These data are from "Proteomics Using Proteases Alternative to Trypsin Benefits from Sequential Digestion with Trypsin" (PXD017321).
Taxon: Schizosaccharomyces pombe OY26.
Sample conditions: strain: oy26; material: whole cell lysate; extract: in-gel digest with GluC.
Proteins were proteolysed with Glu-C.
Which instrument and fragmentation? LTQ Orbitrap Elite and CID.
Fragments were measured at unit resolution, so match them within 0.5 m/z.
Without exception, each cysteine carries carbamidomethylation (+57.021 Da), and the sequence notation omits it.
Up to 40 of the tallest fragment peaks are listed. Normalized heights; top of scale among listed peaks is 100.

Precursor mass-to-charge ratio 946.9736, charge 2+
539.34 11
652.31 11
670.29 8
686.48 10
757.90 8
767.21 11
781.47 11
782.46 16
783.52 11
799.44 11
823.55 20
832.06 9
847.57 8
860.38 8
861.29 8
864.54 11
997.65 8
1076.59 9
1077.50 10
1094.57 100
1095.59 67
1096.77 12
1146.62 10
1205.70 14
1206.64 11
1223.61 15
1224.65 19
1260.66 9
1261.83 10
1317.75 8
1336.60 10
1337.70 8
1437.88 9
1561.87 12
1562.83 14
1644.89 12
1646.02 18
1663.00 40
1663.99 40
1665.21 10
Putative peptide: IDLNTLEPHLNGPFTPD
Reliability: near certain, 99%
Lower-ranked matches: none found
Calculated monoisotopic mass: 1891.9316 Da
Matched intensity: 72%
Cleavages seen: 11 of 16
Observed mass: 1891.933 Da
Specificity: one end was not made by the enzyme
Residues the ladder does not order: I1-N4, P13-F14, P16-D17
Peak identities:
y10	1094.57
y10 iso1	1095.59
b15	1663.00
b15 iso1	1663.99
b7-NH3	782.46
y11	1223.61
b14 iso1	1562.83
b15-H2O	1644.89
b14	1561.87
b5-H2O	539.34
b7	799.44
b7-H2O	781.47
b6-H2O	652.31
y12	1336.60
y10-NH3	1077.50
b10	1146.62
y10-H2O	1076.59
b11	1260.66
y13	1437.88
b15++	832.06
y12 iso1	1337.70
b12	1317.75
y8	860.38
y9	997.65
b6	670.29